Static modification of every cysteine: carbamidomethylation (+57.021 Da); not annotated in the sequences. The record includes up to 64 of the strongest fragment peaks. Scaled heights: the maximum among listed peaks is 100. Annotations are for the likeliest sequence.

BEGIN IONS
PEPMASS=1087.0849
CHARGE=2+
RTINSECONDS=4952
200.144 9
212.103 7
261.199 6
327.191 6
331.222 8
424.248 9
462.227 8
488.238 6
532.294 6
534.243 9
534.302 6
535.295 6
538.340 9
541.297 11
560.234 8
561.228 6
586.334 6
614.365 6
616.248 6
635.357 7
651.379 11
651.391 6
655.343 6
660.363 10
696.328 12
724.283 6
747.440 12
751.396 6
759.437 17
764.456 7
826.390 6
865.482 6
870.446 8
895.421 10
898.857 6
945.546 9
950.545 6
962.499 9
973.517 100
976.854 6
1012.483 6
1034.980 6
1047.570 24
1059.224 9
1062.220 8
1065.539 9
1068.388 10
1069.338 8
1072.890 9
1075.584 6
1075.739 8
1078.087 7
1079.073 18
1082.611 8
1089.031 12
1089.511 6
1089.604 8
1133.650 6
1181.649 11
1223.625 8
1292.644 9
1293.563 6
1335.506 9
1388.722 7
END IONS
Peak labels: {"212.103": "internal PGG", "534.302": "b6-H2O", "535.295": "b6-NH3", "651.379": "b7", "660.363": "y6", "747.440": "b8-NH3", "759.437": "y7", "764.456": "b8", "945.546": "y9", "950.545": "b9", "973.517": "y18 2+", "1078.087": "precursor-H2O 2+", "1223.625": "y11"}
Suggested sequence: QVPGGLVLWYDSVVQSGQLK
How sure: 90%
PTMs: none
Molecular formula: C100H157N25O29
Calculated monoisotopic mass: 2172.1579 Da
Explained intensity: 33%
Bond coverage: 7 of 19
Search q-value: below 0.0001
Protein: Cytosolic endo-beta-N-acetylglucosaminidase (ENGASE, Q8NFI3)

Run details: The sample was sourced from Homo sapiens. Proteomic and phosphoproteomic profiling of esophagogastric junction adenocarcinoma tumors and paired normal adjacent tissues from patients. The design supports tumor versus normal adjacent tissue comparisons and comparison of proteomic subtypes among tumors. Sample details: material: esophagogastric junction tissue. Cleaved with trypsin. Run on autoflex.